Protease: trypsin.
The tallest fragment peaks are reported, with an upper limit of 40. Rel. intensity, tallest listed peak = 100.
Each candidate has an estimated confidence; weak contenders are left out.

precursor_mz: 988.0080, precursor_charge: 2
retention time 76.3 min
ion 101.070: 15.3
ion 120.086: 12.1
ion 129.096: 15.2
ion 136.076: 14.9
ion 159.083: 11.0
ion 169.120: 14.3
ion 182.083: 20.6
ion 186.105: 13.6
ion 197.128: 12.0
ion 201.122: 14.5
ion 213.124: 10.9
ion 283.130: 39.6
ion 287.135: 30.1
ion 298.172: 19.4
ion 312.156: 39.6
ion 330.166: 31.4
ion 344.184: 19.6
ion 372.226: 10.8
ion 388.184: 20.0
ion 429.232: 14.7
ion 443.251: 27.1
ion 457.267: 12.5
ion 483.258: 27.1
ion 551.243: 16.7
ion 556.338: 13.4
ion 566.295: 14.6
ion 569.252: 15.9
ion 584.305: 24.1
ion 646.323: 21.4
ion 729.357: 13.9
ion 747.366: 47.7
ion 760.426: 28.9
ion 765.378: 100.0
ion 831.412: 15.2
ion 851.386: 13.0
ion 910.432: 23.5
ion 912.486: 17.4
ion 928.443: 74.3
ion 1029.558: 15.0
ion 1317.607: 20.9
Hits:
  VTELLGFSTVYPVTGQTY, high, 99%
Mods: none
Formula: C92H139N19O29
Mass error: +1.4 ppm
Bond coverage: 10 of 17
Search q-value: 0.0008
Neutral mass: 1974.001 Da
Cleavage: one end was not made by the enzyme
Order taken from the database: V1-T2, G6-F7, S8-V10, P12-V13, T14-Q16
Fragment assignments:
| m/z | ion |
|---|---|
| 182.083 | y1 |
| 283.130 | y2 |
| 569.252 | y5 |
| 765.378 | y7 |
| 928.443 | y8 |
| 201.122 | b2 |
| 330.166 | b3 |
| 443.251 | b4 |
| 556.338 | b5 |
| 760.426 | b7 |
| 551.243 | y5-H2O |
| 747.366 | y7-H2O |
| 910.432 | y8-H2O |
| 312.156 | b3-H2O |
| 1029.558 | b10-H2O |
| 197.128 | internal-PV |
| 287.135 | internal-TGQ |
| 344.184 | internal-TEL |
| 388.184 | internal-TGQT |
| 457.267 | internal-TELL |
| 483.258 | internal-PVTGQ |
| 584.305 | internal-PVTGQT |
| 101.070 | imm Q |
| 136.076 | imm Y |